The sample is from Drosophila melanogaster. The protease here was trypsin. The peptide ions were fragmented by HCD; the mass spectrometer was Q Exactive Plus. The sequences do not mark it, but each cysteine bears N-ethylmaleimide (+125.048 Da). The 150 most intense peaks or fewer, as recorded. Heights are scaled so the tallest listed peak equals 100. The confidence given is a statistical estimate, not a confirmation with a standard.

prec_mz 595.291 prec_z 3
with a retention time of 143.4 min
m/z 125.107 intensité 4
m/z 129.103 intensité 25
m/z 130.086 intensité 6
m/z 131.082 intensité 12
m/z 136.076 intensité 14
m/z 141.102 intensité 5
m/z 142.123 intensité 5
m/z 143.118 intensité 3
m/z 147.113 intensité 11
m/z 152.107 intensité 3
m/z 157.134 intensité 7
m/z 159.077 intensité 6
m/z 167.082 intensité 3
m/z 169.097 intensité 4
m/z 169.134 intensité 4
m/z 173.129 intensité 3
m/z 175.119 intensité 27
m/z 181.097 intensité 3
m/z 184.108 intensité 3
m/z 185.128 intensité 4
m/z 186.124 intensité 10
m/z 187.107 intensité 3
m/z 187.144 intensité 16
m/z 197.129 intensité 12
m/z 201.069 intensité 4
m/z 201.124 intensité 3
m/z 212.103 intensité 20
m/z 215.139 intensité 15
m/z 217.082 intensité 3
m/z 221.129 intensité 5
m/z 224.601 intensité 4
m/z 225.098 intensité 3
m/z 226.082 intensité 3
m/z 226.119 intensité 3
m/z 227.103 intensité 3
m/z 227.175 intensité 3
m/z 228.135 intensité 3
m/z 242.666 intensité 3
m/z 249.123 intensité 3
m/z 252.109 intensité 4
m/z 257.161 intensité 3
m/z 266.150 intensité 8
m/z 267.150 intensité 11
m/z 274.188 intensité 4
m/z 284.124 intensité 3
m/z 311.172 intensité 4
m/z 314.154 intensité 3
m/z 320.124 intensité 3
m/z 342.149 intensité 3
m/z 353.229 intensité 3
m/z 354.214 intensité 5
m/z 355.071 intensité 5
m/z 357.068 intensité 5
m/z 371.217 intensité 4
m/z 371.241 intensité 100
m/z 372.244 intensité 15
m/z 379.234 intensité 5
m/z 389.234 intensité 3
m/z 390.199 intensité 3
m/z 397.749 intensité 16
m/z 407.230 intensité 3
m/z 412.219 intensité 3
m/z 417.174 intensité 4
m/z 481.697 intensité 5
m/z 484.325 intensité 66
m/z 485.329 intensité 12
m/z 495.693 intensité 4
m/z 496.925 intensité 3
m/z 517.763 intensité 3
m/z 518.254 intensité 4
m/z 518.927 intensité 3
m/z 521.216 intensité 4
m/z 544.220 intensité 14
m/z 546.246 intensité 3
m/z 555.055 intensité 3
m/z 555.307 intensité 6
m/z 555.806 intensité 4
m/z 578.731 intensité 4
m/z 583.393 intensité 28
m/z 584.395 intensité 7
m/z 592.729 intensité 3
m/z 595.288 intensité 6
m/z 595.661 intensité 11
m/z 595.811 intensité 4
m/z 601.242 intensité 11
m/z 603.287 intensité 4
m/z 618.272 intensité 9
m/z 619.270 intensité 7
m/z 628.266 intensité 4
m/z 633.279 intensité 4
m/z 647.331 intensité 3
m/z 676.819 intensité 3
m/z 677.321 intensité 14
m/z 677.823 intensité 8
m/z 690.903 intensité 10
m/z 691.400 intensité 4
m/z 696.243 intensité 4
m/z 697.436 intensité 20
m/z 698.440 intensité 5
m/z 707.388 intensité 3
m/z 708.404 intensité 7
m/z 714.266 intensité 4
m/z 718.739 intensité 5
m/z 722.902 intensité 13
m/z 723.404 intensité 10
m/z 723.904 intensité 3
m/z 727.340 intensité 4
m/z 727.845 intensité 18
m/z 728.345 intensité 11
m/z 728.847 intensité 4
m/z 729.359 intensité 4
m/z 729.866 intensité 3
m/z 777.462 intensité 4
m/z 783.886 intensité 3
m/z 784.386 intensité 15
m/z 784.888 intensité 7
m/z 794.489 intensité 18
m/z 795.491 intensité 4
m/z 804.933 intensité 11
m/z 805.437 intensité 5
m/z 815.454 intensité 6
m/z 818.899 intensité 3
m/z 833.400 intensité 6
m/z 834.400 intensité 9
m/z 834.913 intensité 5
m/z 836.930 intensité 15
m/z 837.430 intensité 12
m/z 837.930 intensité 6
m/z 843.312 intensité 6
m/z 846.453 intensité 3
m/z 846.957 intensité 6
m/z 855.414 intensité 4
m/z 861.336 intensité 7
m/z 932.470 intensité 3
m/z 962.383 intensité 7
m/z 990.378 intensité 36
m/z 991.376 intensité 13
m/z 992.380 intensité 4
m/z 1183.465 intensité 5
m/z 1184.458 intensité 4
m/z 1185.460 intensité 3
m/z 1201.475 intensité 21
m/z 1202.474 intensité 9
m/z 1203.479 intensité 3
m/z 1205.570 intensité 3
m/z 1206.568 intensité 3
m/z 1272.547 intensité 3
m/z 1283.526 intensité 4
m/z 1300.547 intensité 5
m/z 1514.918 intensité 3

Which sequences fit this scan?
FFNHSCEPNVLPVR (confidence 99%)

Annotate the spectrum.
internal-PV-28 at 169.134 | y1 at 175.119 | internal-PN-28 at 184.108 | y3^2 at 186.124 | internal-PV at 197.129 | internal-PN at 212.103 | internal-HS at 225.098 | internal-EP at 227.103 | y4^2 at 242.666 | internal-NH at 252.109 | y2-17 at 257.161 | a2 at 267.150 | y2 at 274.188 | internal-PNV at 311.172 | y3-18 at 353.229 | y3-17 at 354.214 | y3 at 371.241 | y3 M+1 at 372.244 | y7-17^2 at 389.234 | y7^2 at 397.749 | y4 at 484.325 | y4 M+1 at 485.329 | b7^2 at 495.693 | a4 at 518.254 | b8^2 at 544.220 | b4 at 546.246 | y5 at 583.393 | y5 M+1 at 584.395 | b9-17^2 at 592.729 | precursor^3 at 595.288 | b9^2 at 601.242 | b5 at 633.279 | y6 at 697.436 | y6 M+1 at 698.440 | y7-17 at 777.462 | y7 at 794.489 | y7 M+1 at 795.491 | y13^2 at 818.899 | b6 at 861.336 | a7 at 962.383 | b7 at 990.378 | b7 M+1 at 991.376 | b7 M+2 at 992.380 | b9-18 at 1183.465 | b9 at 1201.475 | b9 M+1 at 1202.474 | b9 M+2 at 1203.479 | a10 at 1272.547 | b10-17 at 1283.526 | b10 at 1300.547